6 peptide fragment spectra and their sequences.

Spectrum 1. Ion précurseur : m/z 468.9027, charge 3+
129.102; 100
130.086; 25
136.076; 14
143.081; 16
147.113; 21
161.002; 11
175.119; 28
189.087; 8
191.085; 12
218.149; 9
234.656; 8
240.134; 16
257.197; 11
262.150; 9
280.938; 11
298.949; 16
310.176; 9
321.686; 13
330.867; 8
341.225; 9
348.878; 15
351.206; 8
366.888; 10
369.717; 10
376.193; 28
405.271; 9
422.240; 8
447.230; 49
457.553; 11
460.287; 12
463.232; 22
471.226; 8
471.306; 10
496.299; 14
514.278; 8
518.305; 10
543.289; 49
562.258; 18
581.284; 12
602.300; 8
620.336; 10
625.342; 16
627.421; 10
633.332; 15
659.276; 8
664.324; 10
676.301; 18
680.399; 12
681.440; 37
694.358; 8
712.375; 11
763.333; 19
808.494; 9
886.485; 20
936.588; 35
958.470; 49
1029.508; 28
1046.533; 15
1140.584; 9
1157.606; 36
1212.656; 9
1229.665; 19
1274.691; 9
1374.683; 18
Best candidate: SRRLESNDANSR
Estimated confidence: confident, 99%
PTMs: none; Error: -0.2 ppm; Specificity: one end was not made by the enzyme
Interpreted peaks:
175.12,y1
262.15,y2
321.69,b5^2+
376.19,y3
447.23,y4
471.23,b8-NH3^2+
496.30,b4-NH3
562.26,y5
581.28,y10^2+
625.34,b5-NH3
659.28,y6-NH3
676.30,y6
712.38,b6-NH3
763.33,y7
958.47,b8
1029.51,b9

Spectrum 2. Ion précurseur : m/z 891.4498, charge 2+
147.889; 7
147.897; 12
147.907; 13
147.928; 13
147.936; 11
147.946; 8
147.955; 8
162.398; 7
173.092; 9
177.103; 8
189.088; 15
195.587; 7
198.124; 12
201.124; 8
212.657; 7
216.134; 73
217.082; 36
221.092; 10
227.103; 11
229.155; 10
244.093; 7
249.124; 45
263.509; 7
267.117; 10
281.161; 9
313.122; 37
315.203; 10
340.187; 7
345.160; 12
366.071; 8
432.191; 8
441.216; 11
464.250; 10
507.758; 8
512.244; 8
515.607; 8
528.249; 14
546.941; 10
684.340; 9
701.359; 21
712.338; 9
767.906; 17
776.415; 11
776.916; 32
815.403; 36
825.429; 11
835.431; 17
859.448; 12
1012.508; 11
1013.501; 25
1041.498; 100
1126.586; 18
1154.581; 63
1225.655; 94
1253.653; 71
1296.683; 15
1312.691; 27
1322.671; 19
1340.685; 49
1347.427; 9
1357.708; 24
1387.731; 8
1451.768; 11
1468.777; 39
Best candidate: SEISQRNPELVSKM[Oxidation]F at M+1
Estimated confidence: confident, 99%
PTMs: oxidation on M14
Interpreted peaks:
189.09,a2
198.12,internal-SK-H2O
201.12,internal-IS
216.13,internal-SK
217.08,b2
227.10,internal-PE
249.12,y2-CH4SO
313.12,y2
315.20,internal-VSK
340.19,internal-PEL
441.22,y3
464.25,y4-CH4SO
512.24,b9-H2O^2+
528.25,y4
701.36,b6
815.40,b7
1013.50,a9
1041.50,b9
1126.59,a10
1154.58,b10
1225.66,a11
1253.65,b11
1312.69,a12
1322.67,b12-H2O
1340.69,b12
1387.73,y12-CH4SO
1468.78,b13

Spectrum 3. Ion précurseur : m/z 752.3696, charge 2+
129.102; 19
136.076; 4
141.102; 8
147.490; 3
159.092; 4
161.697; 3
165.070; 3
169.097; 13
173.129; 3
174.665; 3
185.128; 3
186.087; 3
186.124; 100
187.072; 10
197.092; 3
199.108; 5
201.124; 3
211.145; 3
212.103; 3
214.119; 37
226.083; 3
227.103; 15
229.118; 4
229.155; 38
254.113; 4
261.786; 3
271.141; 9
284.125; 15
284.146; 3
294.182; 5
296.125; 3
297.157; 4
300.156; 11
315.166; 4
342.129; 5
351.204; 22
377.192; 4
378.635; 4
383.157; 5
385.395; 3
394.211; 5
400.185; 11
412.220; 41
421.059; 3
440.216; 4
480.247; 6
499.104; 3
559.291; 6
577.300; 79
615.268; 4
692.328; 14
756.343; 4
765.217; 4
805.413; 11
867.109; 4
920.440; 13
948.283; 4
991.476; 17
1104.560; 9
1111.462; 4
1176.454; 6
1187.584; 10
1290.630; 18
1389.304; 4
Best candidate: NVGELADLDPEGKF
Estimated confidence: confident, 99%
PTMs: none; Error: -0.4 ppm; Specificity: one end was not made by the enzyme
Interpreted peaks:
185.13,internal-LA
186.12,a2
187.07,internal-GE
197.09,b2-NH3
199.11,internal-PE-CO
201.12,internal-DL-CO
214.12,b2
227.10,internal-PE
229.12,internal-DL
254.11,b3-NH3
271.14,b3
284.13,internal-PEG
294.18,y2
297.16,internal-EGK-H2O
300.16,internal-GEL
315.17,internal-EGK
342.13,internal-DPE
351.20,y3
383.16,b4-NH3
400.19,b4
412.22,internal-PEGK
480.25,y4
559.29,y5-H2O
577.30,y5
692.33,y6
805.41,y7
920.44,y8
991.48,y9
1104.56,y10
1290.63,y12

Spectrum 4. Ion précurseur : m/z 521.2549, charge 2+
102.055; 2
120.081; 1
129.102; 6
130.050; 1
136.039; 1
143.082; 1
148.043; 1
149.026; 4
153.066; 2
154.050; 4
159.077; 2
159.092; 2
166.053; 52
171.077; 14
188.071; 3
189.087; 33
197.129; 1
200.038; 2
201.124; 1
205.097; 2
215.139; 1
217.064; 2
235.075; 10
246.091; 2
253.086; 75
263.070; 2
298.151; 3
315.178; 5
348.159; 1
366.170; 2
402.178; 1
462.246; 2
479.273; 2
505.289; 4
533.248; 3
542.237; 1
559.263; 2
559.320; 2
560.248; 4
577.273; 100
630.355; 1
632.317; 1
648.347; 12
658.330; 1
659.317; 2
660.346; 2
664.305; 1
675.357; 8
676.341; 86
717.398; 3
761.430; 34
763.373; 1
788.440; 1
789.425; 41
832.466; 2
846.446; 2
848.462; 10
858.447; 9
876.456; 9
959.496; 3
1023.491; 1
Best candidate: TGRFDVISM[Oxidation]
Estimated confidence: confident, 99%
PTMs: oxidation on M9; Error: -0.8 ppm; Specificity: one end was not made by the enzyme
Interpreted peaks:
102.06,y1-CH4SO
120.08,imm. F
148.04,y1-H2O
159.08,b2
166.05,y1
189.09,y2-CH4SO
201.12,internal-IS
235.08,y2-H2O
253.09,y2
298.15,b3-NH3
315.18,b3
348.16,y3-H2O
366.17,y3
462.25,b4
559.26,b5-H2O
560.25,b5-NH3
577.27,b5
648.35,a6
658.33,b6-H2O
659.32,b6-NH3
676.34,b6
761.43,a7
789.43,b7
848.46,a8
858.45,b8-H2O
876.46,b8

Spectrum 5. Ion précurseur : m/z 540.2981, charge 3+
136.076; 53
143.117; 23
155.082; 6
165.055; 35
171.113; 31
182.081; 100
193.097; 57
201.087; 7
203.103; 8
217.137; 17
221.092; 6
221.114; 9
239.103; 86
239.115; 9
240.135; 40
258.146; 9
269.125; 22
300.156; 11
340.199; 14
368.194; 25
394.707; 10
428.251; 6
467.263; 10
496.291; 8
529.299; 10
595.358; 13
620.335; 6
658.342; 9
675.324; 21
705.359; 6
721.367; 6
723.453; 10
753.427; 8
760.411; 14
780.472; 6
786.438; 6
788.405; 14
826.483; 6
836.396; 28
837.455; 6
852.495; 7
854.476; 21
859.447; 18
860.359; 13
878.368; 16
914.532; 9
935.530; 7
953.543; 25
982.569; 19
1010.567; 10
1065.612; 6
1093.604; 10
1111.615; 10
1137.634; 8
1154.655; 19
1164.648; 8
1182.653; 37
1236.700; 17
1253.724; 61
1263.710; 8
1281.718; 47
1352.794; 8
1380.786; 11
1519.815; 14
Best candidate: VAEKTEKKPGNVVGY
Estimated confidence: confident, 99%
PTMs: none; Error: -0.1 ppm; Specificity: one end was not made by the enzyme
Interpreted peaks:
136.08,imm. Y
143.12,a2
155.08,internal-PG
171.11,b2
182.08,y1
201.09,internal-AE
221.09,y2-H2O
239.10,y2
240.14,internal-EK-H2O
258.15,internal-EK
269.13,internal-PGN
300.16,b3
368.19,internal-PGNV
428.25,b4
467.26,internal-PGNVV
529.30,b5
658.34,b6
705.36,y7
760.41,y14^2+
786.44,b7
914.53,b8
1154.66,a11
1164.65,b11-H2O
1182.65,b11
1253.72,a12
1263.71,b12-H2O
1281.72,b12
1352.79,a13
1380.79,b13
1519.82,y14

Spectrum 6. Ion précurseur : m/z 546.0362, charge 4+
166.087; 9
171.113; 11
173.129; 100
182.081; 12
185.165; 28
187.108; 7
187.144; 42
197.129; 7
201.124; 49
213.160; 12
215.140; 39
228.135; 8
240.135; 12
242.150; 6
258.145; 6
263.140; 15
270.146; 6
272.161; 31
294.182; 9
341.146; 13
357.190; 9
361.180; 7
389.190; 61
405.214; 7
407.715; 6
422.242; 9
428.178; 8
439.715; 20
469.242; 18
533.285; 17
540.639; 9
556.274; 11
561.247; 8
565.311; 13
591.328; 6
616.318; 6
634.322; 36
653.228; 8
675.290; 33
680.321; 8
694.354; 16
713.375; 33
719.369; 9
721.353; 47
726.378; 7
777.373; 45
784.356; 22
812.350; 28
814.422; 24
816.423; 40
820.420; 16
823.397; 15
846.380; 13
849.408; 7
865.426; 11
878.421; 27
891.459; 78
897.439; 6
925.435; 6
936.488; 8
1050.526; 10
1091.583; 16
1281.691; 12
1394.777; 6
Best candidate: LVVKEATDM[Oxidation]KNIEEVRQY
Estimated confidence: fairly confident, 90%
PTMs: oxidation on M9; Error: +0.4 ppm; Specificity: one end was not made by the enzyme
Interpreted peaks:
182.08,y1
185.17,a2
213.16,b2
565.31,y4
694.35,y5
823.40,y6
936.49,y7
1050.53,y8

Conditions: Sample origin: Caenorhabditis elegans. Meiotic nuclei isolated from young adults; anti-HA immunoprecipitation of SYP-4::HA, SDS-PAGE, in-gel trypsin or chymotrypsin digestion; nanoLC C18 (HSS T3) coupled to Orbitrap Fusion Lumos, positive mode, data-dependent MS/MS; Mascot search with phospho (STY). Digestion enzyme: chymotrypsin.